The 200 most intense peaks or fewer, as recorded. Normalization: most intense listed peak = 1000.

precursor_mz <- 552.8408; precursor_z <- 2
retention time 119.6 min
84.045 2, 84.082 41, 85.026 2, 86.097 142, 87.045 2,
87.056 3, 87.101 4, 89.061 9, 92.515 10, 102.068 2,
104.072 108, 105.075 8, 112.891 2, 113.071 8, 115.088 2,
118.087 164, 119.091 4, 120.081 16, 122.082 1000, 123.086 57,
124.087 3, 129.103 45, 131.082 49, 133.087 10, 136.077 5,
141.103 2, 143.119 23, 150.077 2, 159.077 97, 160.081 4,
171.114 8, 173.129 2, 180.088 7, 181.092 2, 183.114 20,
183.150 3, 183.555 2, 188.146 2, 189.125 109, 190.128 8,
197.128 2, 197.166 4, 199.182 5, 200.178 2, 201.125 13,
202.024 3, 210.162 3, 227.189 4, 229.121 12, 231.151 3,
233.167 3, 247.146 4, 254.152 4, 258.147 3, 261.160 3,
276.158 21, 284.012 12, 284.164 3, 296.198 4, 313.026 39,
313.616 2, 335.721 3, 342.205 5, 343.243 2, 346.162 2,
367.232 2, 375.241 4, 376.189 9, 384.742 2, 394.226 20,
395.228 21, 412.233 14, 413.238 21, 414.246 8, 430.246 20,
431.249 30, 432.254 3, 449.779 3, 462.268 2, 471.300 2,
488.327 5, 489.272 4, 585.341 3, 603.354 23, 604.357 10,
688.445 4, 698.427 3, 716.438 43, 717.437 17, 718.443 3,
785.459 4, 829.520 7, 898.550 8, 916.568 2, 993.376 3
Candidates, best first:
1) KVFLDLLSAV, probability 99%
Modified residues: none; Molecular formula: C53H89N11O14; Explained intensity: 28%; Bonds covered: 7 of 9; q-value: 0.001; Order not shown by the fragments: K1-F3
Explained peaks:
m/z 84.082: Imm-K-NH3
m/z 86.097: Imm-L/I
m/z 87.101: Imm-L/I 13C
m/z 118.087: y1
m/z 119.091: y1 13C
m/z 120.081: Imm-F
m/z 171.114: y2-H2O
m/z 189.125: y2
m/z 190.128: y2 13C
m/z 200.178: a2
m/z 210.162: b2-H2O
m/z 258.147: y3-H2O
m/z 276.158: y3
m/z 342.205: int(LDL)
m/z 375.241: b3
m/z 376.189: int(FLD)
m/z 449.779: b8-H2O^2
m/z 471.300: b4-NH3
m/z 488.327: b4
m/z 489.272: int(FLDL)
m/z 585.341: b5-H2O
m/z 603.354: b5
m/z 604.357: b5 13C
m/z 688.445: a6
m/z 698.427: b6-H2O
m/z 716.438: b6
m/z 717.437: b6 13C
m/z 718.443: b6 13C2
m/z 829.520: b7
m/z 898.550: b8-H2O

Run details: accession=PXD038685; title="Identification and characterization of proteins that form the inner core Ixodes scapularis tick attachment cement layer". Species listed for the study: Ixodes scapularis and Oryctolagus cuniculus. Sample details: extract: urea protein extract, trypsin digest. Protease used: trypsin. Mass spectrometer: Q Exactive HF.